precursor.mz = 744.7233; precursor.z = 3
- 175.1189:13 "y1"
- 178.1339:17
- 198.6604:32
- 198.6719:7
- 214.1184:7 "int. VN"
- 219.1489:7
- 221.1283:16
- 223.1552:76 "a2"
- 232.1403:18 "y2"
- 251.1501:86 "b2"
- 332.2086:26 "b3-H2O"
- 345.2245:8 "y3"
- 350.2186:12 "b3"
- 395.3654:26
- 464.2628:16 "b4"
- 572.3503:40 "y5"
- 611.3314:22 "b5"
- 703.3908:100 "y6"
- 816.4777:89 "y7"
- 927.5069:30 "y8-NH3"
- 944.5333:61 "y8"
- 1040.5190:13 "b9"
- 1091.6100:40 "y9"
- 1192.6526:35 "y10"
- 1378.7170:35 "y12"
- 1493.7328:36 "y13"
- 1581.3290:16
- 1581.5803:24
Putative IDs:
* HLVNFKDGETFQLMNLLGR (prob. 99%)
Mods: none
Molecular formula: C100H158N28O28S
Calculated monoisotopic mass: 2231.1521 Da
Share of listed intensity explained: 84%
Protein: RCG31965 (Mup5, A6KDY3)
Order not shown by the fragments: H1-L2, G8-E9, N15-L16

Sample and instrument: The sample material stems from Rattus norvegicus. Conditions of this sample: method: nanoLC-MS/MS, data-dependent acquisition, label-free. Proteins were digested with trypsin.